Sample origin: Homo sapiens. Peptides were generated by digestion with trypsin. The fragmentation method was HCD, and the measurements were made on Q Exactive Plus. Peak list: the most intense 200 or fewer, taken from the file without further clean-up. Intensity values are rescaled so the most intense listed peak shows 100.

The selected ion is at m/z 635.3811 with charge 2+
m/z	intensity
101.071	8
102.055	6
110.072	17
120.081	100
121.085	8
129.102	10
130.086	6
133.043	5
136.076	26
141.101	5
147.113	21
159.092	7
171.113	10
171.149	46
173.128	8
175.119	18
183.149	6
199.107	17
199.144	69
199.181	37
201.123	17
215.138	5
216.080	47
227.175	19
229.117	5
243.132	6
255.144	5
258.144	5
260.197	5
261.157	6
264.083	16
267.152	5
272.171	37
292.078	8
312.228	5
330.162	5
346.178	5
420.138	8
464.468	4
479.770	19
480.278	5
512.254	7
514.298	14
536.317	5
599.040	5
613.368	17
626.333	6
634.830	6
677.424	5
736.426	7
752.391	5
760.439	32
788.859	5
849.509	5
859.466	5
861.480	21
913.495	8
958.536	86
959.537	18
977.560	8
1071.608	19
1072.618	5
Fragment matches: 120.081 immonium F, 958.536 y8, 199.144 b2, 171.149 a2, 272.171 y2, 760.439 y6, 861.480 y7, 1071.608 y9, 479.770 y8^2, 175.119 y1, 959.537 y8 iso1, 613.368 y5, 199.107 int PT, 514.298 y4, 171.113 int PT-28, 121.085 immonium F iso1, 243.132 int LE, 102.055 immonium E, 346.178 int PTF, 215.138 int LE-28, 255.144 y2-17, 536.317 y9^2, 312.228 b3, 1072.618 y9 iso1
Assignment: VVLPTFVLEPR
Estimated confidence: 99%
PTMs: none; Chemical formula: C61H100N14O15; Calculated monoisotopic mass: 1268.7493 Da; Error: -1.3 ppm; Intensity explained: 60%; Bonds covered: 8 of 10; Order not fixed by the main ion series: L8-E9